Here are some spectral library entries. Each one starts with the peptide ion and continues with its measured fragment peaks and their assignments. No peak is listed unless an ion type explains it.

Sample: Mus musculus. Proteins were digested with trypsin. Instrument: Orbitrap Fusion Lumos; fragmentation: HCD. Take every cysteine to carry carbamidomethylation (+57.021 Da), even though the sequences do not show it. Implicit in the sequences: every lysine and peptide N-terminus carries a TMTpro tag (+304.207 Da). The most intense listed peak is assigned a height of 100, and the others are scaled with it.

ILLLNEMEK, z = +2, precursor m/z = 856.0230
1293.747 : 29 "y8"
1260.722 : 19 "b8"
1180.658 : 22 "y7"
1131.679 : 10 "b7"
1067.574 : 29 "y6"
1000.641 : 28 "b6"
954.489 : 37 "y5"
871.595 : 20 "b5"
847.012 : 10 "prec-H2O++"
840.446 : 20 "y4"
757.551 : 36 "b4"
711.404 : 25 "y3"
644.468 : 78 "b3"
580.364 : 32 "y2"
531.383 : 77 "b2"
451.321 : 81 "y1"
418.299 : 100 "b1"
390.305 : 38 "a1"
305.215 : 52 "tag ion"
Chance of being right: 99%

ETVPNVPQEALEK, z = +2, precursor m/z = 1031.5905
1428.802 : 24 "y10"
1217.709 : 5 "y8"
1118.638 : 82 "y7"
1100.628 : 6 "y7-H2O"
944.538 : 34 "b6"
916.545 : 14 "a6"
893.527 : 14 "y5"
875.514 : 4 "y5-H2O"
845.470 : 36 "b5"
817.473 : 6 "a5"
764.485 : 15 "y4"
693.448 : 18 "y3"
668.326 : 8 "int. PQEALE"
665.326 : 5 "int. PNVPQE"
634.374 : 100 "b3"
616.362 : 20 "b3-H2O"
606.379 : 38 "a3"
580.364 : 26 "y2"
562.354 : 7 "y2-H2O"
539.284 : 6 "int. PQEAL"
535.305 : 86 "b2"
517.295 : 12 "b2-H2O"
507.311 : 8 "a2"
451.320 : 40 "y1"
434.257 : 41 "b1"
426.198 : 14 "int. PQEA"
406.262 : 8 "a1"
355.162 : 13 "int. PQE"
311.172 : 9 "int. VPN"
305.214 : 15 "tag ion"
226.119 : 12 "int. PQ"
212.103 : 15 "int. PN"
Chance of being right: 99%

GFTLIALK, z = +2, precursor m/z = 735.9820
1020.645 : 15 "b7"
907.558 : 36 "b6"
836.522 : 43 "b5"
748.527 : 17 "y4"
723.436 : 47 "b4"
705.430 : 10 "b4-H2O"
635.442 : 30 "y3"
610.352 : 17 "b3"
564.404 : 29 "y2"
509.304 : 16 "b2"
451.320 : 100 "y1"
362.237 : 11 "b1"
305.215 : 60 "tag ion"
120.081 : 41 "imm. F"
Chance of being right: 99%